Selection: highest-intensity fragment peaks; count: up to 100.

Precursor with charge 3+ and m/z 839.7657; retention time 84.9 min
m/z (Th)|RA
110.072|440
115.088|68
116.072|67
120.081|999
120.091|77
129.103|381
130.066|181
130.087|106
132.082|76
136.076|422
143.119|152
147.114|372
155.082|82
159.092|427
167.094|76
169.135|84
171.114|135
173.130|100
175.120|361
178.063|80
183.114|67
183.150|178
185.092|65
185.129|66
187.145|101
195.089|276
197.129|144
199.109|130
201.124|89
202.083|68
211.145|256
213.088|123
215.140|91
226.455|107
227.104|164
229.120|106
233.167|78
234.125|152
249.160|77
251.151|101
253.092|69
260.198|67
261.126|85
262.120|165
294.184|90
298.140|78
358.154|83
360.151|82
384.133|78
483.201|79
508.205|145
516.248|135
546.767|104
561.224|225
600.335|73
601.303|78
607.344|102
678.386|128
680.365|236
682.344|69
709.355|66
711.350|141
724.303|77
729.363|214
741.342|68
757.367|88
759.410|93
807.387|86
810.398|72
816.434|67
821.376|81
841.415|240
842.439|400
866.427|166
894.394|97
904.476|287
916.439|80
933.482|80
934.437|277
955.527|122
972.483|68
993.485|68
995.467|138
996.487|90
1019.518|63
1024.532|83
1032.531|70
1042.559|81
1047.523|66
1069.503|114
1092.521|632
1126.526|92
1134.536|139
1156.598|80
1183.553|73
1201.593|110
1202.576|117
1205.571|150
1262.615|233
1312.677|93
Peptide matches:
* HLDLSYLLSNVGLPEWSSSMIR: 0.50
* HLDLSYILSNVGLPEWSSSMIR: 0.50
Measured neutral mass: 2516.275 Da
Fragment annotation (best match): 175.120 = y1, 866.427 = y7, 995.467 = y8, 1092.521 = y9, 546.767 = y9++, 1262.615 = y11, 251.151 = b2, 729.363 = b6, 842.439 = b7, 955.527 = b8, 1042.559 = b9, 1156.598 = b10, 1312.677 = b12, 711.350 = b6-H2O, 1024.532 = b9-H2O, 110.072 = immonium H, 136.076 = immonium Y, 159.092 = immonium W

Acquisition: Protease: trypsin. The spectra were recorded with HCD fragmentation.